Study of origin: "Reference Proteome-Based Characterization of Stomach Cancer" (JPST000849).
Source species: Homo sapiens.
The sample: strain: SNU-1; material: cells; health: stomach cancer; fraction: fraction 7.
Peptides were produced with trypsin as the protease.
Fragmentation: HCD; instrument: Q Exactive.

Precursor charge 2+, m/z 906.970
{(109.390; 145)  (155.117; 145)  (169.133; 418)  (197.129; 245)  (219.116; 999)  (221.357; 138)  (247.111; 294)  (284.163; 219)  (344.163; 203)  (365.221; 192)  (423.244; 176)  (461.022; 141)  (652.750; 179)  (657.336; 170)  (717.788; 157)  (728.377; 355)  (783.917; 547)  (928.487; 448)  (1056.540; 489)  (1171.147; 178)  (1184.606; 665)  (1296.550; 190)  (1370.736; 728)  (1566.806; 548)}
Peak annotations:
y3: 423.244
y5: 657.336
y6: 728.377
y8: 928.487
y9: 1056.540
y10: 1184.606
y12: 1370.736
y14: 1566.806
y14++: 783.917
b2: 247.111
b3: 344.163
a2: 219.116
VP-CO internal: 169.133
VP internal: 197.129
Candidates, best first:
* M(+15.99)VPVSVQQSLAAYNQR(+6.02)	firm, 99%
Mods: oxidation on M1 and a heavy SILAC label on R16; Elemental formula: C71[13C]6H127N23O25S; Theoretical neutral mass: 1811.9295 Da; Share of listed intensity explained: 79%; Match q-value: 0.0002; Protein: Programmed cell death 6-interacting protein (PDCD6IP, Q8WUM4); Organism: Homo sapiens; Measured neutral mass: 1811.925 Da; Residues whose order the peaks leave open: M1-V2, S5-V6, S9-L10, A12-Y13, N14-R16